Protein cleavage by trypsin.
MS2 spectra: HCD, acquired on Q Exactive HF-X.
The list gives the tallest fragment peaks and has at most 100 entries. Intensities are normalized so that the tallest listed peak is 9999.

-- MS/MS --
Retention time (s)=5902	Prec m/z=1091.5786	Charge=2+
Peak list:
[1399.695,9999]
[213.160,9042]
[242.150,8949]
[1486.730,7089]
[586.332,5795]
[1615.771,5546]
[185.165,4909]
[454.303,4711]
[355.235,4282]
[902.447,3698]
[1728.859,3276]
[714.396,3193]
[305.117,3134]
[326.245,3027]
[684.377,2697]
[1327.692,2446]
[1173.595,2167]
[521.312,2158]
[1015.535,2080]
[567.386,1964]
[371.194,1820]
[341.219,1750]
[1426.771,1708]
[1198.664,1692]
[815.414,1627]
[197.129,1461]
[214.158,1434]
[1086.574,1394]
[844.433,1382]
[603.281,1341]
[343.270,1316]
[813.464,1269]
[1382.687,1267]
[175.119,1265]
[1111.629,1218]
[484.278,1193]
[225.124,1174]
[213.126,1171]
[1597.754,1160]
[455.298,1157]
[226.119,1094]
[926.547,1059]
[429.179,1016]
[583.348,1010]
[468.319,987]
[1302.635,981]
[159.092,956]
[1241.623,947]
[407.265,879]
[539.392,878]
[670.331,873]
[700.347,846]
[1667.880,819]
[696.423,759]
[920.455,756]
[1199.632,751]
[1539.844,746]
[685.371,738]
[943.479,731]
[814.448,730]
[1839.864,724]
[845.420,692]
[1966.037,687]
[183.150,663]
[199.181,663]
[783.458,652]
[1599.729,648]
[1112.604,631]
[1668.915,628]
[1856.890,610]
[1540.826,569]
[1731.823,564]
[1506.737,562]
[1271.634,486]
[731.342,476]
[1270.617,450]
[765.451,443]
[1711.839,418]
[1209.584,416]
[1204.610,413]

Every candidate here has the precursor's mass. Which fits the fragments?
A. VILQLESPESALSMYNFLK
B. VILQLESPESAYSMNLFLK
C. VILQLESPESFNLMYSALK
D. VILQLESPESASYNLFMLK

Choose A, VILQLESPESALSMYNFLK.

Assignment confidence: firm, 99%
Peak annotations: a2 = 185.17, b2 = 213.16, internal LQ-CO = 214.16, internal LQ = 242.15, b3 = 326.25, internal ILQ = 355.24, internal QLE = 371.19, y3 = 407.27, b4 = 454.30, internal ILQL = 468.32, internal LQLE = 484.28, y4 = 521.31, a5 = 539.39, b5 = 567.39, y5 = 684.38, b6 = 696.42, y12++ = 700.35, b7-H2O = 765.45, b7 = 783.46, y6 = 815.41, y7 = 902.45, y16-NH3++ = 920.46, y8 = 1015.54, y9 = 1086.57, y10 = 1173.60, y11 = 1302.64, y12-NH3 = 1382.69, y12 = 1399.70, y13 = 1486.73, y14-H2O = 1597.75, y14 = 1615.77, y15-NH3 = 1711.84, y15 = 1728.86, y16-NH3 = 1839.86, y16 = 1856.89